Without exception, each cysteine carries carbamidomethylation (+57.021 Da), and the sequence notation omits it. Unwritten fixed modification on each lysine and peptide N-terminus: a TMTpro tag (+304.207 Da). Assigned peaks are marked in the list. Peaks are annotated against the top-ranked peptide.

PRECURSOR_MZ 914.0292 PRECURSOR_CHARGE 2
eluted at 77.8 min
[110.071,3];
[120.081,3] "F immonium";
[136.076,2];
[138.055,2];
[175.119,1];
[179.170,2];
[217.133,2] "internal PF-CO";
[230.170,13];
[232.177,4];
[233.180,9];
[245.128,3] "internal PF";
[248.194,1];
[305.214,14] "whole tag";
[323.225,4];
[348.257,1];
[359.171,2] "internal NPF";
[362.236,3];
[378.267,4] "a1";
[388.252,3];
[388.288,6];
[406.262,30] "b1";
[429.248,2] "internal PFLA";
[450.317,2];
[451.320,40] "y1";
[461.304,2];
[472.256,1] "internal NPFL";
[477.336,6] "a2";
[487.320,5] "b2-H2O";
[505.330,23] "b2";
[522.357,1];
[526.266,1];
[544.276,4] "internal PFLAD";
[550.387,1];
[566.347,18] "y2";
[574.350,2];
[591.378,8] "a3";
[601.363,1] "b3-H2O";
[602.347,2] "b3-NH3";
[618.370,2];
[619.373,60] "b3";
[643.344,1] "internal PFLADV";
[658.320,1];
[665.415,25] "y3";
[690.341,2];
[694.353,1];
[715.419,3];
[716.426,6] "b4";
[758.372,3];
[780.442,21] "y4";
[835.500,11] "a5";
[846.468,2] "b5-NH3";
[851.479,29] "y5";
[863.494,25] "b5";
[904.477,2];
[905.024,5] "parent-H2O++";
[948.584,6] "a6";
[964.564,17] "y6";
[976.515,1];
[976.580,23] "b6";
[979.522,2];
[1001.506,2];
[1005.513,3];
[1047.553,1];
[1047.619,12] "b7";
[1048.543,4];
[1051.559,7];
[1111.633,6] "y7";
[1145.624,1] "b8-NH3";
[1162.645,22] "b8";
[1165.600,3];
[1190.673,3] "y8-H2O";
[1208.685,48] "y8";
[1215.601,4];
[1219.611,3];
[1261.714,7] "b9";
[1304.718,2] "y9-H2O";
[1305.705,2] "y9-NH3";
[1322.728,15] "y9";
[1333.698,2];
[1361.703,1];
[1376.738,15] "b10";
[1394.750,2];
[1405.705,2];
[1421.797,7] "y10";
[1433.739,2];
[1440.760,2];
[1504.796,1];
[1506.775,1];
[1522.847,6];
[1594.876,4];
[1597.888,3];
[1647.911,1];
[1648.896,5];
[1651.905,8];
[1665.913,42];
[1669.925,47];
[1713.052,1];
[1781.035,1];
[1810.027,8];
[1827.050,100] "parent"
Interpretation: TVNPFLADVDK, almost certain, 99%
Elemental formula: C71[13C]14H137N15[15N]4O24
Theoretical neutral mass: 1826.0435 Da
Bond coverage: 10 of 10
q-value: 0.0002
From protein: Cytoskeleton-associated protein 5 (Ckap5, A0A8I6ALB1)
Location: 474-484
Organism: Rattus norvegicus
Measured neutral mass: 1826.044 Da
Order not shown by the fragments: none

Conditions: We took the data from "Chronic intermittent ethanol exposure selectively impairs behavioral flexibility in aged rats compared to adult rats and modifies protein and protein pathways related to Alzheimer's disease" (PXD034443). Source organism: Rattus norvegicus. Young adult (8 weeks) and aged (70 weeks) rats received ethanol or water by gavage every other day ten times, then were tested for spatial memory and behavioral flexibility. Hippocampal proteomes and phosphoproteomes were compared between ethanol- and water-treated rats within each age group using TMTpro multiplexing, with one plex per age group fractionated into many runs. Conditions of this sample: material: hippocampus; time: aged (70 weeks old at start); tmt mix: ethanol gavage and water gavage rats; fraction: 8. For digestion, trypsin was used. For these measurements the instrument was Q Exactive HF.